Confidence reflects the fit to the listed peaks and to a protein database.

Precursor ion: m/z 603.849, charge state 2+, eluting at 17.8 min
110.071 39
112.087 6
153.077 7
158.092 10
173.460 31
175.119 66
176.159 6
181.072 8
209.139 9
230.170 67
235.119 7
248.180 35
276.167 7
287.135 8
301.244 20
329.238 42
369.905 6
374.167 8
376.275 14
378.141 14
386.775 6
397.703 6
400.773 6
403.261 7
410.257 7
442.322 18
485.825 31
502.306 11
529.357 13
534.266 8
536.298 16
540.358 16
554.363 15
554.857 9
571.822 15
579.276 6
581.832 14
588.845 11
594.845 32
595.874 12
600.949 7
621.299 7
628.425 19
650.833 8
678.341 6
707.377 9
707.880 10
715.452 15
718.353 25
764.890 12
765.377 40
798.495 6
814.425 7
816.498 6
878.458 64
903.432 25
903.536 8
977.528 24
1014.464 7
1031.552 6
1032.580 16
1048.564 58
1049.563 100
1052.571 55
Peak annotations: tag ion at 230.17, y1 at 175.12, y8 at 878.46, b1 at 329.24, y7 at 765.38, parent-H2O++ at 594.85, a1 at 301.24, b4 at 628.43, b2 at 442.32, b8 at 1032.58, b5 at 715.45, b3 at 529.36, y1-NH3 at 158.09, y3-NH3 at 374.17, y2-NH3 at 287.14, b7 at 903.54, y5 at 579.28, imm. R-NH3 at 112.09, b6 at 816.50, b6-H2O at 798.50, y6 at 678.34
Top hit: (+229.16)-VISVSTSER
Confidence: 99%
Other contenders: -
Modified residues: a TMT 6/10/11-plex tag on the N-terminus; Explained intensity: 39%; Bond coverage: 8 of 8; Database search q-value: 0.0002; Protein's organism: Homo sapiens; Precursor neutral mass: 1205.683 Da

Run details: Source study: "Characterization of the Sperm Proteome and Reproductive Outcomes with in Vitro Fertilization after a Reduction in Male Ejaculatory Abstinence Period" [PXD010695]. Sample origin: Homo sapiens. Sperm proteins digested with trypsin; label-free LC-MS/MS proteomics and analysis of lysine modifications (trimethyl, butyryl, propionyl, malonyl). The sample: material: sperm from semen; clinical group: normal. Protein cleavage by trypsin. Acquired on Orbitrap Fusion with HCD.